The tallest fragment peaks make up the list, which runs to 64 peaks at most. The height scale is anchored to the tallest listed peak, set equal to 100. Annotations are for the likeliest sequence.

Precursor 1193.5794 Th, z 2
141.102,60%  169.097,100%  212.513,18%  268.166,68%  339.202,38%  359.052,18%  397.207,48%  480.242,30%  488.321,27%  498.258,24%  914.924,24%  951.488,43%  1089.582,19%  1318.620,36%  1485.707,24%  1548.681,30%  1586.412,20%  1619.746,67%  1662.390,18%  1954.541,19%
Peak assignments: 488.321 (y4+), 951.488 (y8+), 1318.620 (y11+), 1548.681 (y13+), 1619.746 (y14+), 268.166 (b3+), 339.202 (b4+), 141.102 (internal AP-CO), 169.097 (internal AP), 397.207 (internal PAVE), 498.258 (internal PAVET)
Best match: VAPAVETVADDETHGSTW[Dioxidation]ISLR
Certainty: less likely

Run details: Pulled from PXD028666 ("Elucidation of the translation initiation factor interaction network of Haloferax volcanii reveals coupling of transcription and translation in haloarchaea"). The sample was sourced from Haloferax volcanii. Sample conditions: material: cytoplasmic extract, nickel affinity eluate; extract: His6-tag co-affinity isolation, tryptic digest. Protease used: trypsin. Spectra were acquired by HCD fragmentation; the instrument was LTQ Orbitrap Velos.